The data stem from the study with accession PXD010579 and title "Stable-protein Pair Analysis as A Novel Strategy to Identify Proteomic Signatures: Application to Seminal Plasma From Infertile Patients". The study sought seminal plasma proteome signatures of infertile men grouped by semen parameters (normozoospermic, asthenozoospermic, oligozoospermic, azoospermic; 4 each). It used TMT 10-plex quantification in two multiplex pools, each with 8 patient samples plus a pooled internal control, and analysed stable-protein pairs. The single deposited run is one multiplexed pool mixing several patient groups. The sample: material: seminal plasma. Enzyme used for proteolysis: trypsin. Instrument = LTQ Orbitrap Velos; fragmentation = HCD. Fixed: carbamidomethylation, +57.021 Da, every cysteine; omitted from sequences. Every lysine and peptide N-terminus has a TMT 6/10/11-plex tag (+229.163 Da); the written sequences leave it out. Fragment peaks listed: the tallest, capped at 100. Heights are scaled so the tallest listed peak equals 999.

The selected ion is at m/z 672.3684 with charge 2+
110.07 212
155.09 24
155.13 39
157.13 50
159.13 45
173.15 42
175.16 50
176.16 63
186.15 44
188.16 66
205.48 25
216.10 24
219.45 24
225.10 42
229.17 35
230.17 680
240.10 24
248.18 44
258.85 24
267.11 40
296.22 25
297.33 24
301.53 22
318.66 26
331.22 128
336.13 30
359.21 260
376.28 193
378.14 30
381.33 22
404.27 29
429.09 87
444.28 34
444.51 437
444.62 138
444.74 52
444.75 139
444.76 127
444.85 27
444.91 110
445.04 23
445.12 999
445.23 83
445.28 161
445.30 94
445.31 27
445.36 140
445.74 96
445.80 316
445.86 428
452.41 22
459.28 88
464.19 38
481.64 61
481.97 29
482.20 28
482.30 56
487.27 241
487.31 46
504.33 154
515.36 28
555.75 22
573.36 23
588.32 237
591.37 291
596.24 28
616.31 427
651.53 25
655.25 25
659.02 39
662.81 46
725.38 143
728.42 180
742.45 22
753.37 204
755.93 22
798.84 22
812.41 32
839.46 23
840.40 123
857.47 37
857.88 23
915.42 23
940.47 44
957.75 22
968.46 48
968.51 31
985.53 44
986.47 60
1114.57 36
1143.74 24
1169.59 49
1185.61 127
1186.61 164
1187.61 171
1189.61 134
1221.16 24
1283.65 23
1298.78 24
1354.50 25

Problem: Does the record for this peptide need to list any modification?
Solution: None.

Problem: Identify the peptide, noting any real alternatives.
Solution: {"EQEHSQK": "99%"}

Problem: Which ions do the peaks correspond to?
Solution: 110.07 [imm(H)] | 230.17 [intact tag] | 331.22 [a1] | 359.21 [b1] | 376.28 [y1] | 459.28 [a2] | 482.20 [internal QEHS] | 487.27 [b2] | 487.31 [y2-NH3] | 504.33 [y2] | 573.36 [y3-H2O] | 588.32 [a3] | 591.37 [y3] | 616.31 [b3] | 725.38 [a4] | 728.42 [y4] | 753.37 [b4] | 812.41 [a5] | 839.46 [y5-H2O] | 840.40 [b5] | 857.47 [y5] | 940.47 [a6] | 968.46 [b6] | 985.53 [y6]

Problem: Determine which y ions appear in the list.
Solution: y1, y2, y3, y4, y5 and y6.